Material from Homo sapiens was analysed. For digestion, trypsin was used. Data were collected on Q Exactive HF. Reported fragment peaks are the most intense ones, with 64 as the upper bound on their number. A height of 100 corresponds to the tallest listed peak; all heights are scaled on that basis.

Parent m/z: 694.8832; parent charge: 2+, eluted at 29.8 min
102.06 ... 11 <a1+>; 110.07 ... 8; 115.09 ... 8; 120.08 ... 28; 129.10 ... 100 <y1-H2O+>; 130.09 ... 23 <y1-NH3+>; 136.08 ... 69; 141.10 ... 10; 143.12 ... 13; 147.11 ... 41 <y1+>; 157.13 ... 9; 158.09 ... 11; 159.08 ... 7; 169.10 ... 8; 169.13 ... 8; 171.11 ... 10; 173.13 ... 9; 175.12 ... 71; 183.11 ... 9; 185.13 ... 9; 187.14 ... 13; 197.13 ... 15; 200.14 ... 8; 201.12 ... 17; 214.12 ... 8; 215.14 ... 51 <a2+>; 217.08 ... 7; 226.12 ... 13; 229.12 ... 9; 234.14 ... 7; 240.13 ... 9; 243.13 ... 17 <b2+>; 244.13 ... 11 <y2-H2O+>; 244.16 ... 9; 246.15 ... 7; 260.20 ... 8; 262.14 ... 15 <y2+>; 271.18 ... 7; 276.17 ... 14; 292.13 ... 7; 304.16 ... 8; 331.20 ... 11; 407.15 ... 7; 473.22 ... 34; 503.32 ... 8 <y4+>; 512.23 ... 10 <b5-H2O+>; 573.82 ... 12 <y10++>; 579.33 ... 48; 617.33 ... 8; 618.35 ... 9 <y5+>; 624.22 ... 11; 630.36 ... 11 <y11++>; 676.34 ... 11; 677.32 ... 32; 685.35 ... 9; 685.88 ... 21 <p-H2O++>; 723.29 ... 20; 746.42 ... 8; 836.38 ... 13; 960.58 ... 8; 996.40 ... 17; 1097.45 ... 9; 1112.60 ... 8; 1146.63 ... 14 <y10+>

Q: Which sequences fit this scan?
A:
1. ELAN(deam)TIKN(deam)IKDK (confidence 0.95)

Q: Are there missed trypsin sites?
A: 2, namely after K7 and K10.

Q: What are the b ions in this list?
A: b2.